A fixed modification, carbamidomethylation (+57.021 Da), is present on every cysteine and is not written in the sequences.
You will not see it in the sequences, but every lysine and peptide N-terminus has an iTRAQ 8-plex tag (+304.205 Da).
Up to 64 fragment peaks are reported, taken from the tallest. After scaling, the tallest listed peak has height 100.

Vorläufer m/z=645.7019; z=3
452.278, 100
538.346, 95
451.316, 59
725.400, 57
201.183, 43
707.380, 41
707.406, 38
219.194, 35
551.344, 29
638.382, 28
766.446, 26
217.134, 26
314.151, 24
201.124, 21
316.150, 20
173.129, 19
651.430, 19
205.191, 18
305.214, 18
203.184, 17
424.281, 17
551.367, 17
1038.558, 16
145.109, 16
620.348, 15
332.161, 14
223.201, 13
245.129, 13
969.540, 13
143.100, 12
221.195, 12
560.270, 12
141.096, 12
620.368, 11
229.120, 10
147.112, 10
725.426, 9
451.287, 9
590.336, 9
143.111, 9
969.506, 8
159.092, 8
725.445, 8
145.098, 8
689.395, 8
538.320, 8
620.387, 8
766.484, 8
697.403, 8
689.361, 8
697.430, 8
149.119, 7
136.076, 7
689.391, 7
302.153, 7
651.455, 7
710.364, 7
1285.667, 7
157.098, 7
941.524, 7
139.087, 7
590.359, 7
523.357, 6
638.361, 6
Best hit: FVSSPFSLDLSK (confidence 99%)
Calculated mass: 1934.0974 Da
Error: -7.0 ppm
Share of listed intensity explained: 50%
Cleavages seen: 9 of 11
From protein: C4a anaphylatoxin (A0ABI7YU38)
Measured neutral mass: 1934.084 Da
Annotation: {"y1": 451.316, "y2": 538.346, "y3": 651.430, "y4": 766.446, "b1": 452.278, "b2": 551.344, "b3": 638.382, "b4": 725.426, "b6": 969.540, "b3-H2O": 620.368, "b4-H2O": 707.406, "b7-H2O": 1038.558, "a1": 424.281, "a2": 523.357, "SL-CO internal": 173.129, "SL internal": 201.124, "PF-CO internal": 217.134, "PF internal": 245.129, "SLD internal": 316.150, "PFSLD internal": 560.270}

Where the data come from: The sample was taken from Felis catus. Conditions of this sample: time: 7 days post-infection. The digestion used trypsin. The instrument was TripleTOF 5600.